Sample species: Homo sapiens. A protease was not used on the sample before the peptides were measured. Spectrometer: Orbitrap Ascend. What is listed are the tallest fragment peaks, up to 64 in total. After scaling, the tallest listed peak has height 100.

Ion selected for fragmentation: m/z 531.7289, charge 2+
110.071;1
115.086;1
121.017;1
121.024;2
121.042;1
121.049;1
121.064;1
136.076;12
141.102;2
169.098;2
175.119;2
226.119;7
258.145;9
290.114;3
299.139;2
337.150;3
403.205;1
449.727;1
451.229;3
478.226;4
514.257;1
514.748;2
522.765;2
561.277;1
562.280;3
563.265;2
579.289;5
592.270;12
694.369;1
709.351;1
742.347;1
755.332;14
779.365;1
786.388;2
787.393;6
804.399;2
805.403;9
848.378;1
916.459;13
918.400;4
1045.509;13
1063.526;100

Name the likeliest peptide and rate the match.
1. GSYYNSSER, 99%

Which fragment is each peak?
136.076  imm Y
175.119  y1
290.114  b3-H2O
478.226  y4
592.270  y5
755.332  y6
918.400  y7
Apparently also in the isolation window: QPQPQPQPAA/2 at m/z 531.27, with b2 226.119, y3 258.145, b4 451.229, b5 579.289, b7 804.399